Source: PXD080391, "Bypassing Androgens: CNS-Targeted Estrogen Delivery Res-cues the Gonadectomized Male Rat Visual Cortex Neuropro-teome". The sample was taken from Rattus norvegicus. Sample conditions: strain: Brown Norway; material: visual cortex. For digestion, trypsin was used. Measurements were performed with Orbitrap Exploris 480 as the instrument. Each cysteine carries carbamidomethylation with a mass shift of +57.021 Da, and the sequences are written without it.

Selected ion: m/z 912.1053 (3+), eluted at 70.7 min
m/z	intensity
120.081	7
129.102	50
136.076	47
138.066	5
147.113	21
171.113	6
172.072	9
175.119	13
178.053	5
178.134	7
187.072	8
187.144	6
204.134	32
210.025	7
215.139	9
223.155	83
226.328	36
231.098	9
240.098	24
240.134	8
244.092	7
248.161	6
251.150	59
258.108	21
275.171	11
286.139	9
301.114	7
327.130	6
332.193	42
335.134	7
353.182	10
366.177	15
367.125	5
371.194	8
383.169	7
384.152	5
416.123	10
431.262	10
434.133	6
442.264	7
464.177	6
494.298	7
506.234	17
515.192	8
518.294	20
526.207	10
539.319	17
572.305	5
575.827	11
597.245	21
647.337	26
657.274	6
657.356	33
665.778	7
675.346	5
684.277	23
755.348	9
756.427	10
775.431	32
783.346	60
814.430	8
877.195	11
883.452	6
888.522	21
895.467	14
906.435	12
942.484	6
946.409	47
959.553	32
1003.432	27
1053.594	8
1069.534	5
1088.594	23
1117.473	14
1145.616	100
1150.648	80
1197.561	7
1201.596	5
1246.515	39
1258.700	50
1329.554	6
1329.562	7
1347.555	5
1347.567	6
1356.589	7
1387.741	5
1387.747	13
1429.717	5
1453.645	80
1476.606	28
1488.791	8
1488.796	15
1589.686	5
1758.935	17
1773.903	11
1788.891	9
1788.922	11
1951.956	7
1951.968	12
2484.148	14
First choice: HIDCASVYGNETEIGEALKESVGAGK [secure, 99%]
Mass error: +0.9 ppm
Intensity explained: 66%
Backbone bonds with an ion: 24 of 25
Protein match: Aldo-keto reductase family 1 member A1 (Akr1a1, P51635)
Location: 43-68
Protein's organism: Rattus norvegicus
Observed mass: 2733.294 Da
Identified fragments:
* 147.113 = y1
* 204.134 = y2
* 275.171 = y3
* 332.193 = y4
* 431.262 = y5
* 518.294 = y6
* 647.337 = y7
* 775.431 = y8
* 888.522 = y9
* 959.553 = y10
* 1088.594 = y11
* 1145.616 = y12
* 1258.700 = y13
* 1387.741 = y14
* 1488.791 = y15
* 1788.891 = y18
* 1951.956 = y19
* 1069.534 = y21++
* 2484.148 = y24
* 251.150 = b2
* 366.177 = b3
* 526.207 = b4
* 597.245 = b5
* 684.277 = b6
* 783.346 = b7
* 946.409 = b8
* 1003.432 = b9
* 1117.473 = b10
* 1246.515 = b11
* 1347.567 = b12
* 1476.606 = b13
* 1589.686 = b14
* 129.102 = y1-H2O
* 383.169 = b7-H2O++
* 1329.554 = b12-H2O
* 665.778 = b12-NH3++
* 223.155 = a2
* 755.348 = a7
* 906.435 = p-NH3+++
* 171.113 = int. IG
* 172.072 = int. GN
* 187.072 = int. GE
* 231.098 = int. ET
* 240.098 = int. GEA-H2O
* 244.092 = int. NE
* 258.108 = int. GEA
* 301.114 = int. GNE
* 335.134 = int. YGN
* 371.194 = int. IGEA
* 434.133 = int. DCAS
* 442.264 = int. EALK
* 464.177 = int. YGNE
* 136.076 = imm(Y)